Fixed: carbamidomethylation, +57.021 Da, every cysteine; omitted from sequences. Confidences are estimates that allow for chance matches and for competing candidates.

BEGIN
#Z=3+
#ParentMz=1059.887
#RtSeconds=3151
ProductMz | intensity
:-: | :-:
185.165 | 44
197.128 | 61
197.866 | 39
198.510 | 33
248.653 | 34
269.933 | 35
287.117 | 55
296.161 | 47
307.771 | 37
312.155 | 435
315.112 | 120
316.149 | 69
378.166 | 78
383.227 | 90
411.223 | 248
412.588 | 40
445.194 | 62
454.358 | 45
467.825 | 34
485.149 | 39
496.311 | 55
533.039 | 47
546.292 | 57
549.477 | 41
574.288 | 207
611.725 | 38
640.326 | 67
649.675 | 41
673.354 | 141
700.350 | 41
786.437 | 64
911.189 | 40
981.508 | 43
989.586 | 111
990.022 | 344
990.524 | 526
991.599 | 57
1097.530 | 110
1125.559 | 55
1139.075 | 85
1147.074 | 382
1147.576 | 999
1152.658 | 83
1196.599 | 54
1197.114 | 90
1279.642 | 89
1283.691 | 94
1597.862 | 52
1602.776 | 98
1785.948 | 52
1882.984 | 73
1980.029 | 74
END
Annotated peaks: 989.59 is y8, 1152.66 is y9, 1283.69 is y10, 990.02 is y17^2+, 1147.07 is y20^2+, 1196.60 is y21^2+, 786.44 is b7, 981.51 is y17-NH3^2+, 185.17 is a2, 296.16 is internal PPT, 312.16 is internal PVD, 315.11 is internal PGC, 378.17 is internal DVY, 411.22 is internal VPVD, 574.29 is internal PVDVY, 673.35 is internal PVDVYV, 990.52 is y17^2+ iso1, 1147.58 is y20^2+ iso1
ID: IVPVDVYVPGCPPTSEALMYGIFQLQRK (low)
Precursor neutral mass: 3176.639 Da

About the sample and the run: The biological source of the sample is Thermochaetoides thermophila. Proteins were digested with trypsin. MS instrument: Orbitrap Fusion Lumos | fragmentation: HCD.